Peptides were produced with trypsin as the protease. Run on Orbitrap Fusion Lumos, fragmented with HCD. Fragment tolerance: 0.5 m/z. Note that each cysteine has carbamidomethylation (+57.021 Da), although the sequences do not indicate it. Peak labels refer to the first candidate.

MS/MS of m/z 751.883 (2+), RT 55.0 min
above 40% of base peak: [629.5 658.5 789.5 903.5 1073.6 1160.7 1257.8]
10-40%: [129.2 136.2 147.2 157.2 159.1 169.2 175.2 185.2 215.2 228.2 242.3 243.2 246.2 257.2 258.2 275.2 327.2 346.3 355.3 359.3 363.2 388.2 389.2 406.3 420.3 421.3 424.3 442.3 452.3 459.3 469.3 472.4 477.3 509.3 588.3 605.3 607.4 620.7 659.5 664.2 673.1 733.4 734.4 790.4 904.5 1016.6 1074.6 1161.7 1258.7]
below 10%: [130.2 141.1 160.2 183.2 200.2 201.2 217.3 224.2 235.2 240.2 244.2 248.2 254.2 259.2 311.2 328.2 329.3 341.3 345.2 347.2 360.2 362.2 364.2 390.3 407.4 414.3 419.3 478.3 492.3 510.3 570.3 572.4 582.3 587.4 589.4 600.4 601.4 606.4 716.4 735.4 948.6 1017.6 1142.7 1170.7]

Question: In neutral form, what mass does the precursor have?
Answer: It comes to 1501.751 Da, via (m/z − 1.00728) × 2.

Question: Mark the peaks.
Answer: y1+ +R 175.2; y3+ +IA 359.3; y4+ +L 472.4; y5+ +E 601.4; y6+ +G 658.5; y7+ +M 789.5; y8+ +N 903.5; y8++ 452.3; y9+ +L 1016.6; y10+ +G 1073.6; y11+ +S 1160.7; y12+ +P 1257.8; y12++ 629.5; y13++ +S 673.1; b2+ +GT 159.1; b7+ 600.4; y1-H2O+ 157.2; y3-H2O+ 341.3; y11-H2O+ 1142.7; b2-H2O+ 141.1; b6-H2O+ 469.3; b7-H2O+ 582.3; a6+ 459.3; b3-H2O+ or y2-H2O+ 228.2; y2+ or b3+ 246.2; y6+ iso1 659.5; y7+ iso1 790.4; y8+ iso1 904.5; y9+ iso1 1017.6; y10+ iso1 1074.6; y11+ iso1 1161.7; y12+ iso1 1258.7

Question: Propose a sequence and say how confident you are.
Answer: GTSPSGLNMGELIAR
Reliability: 0.99

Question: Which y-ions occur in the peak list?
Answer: y1, y3, y4, y5, y6, y7, y8, y9, y10, y11, y12 and y13.

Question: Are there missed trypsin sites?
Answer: Zero.

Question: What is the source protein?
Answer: Calpain-3 (CAPN3, P20807), residues 275 to 289.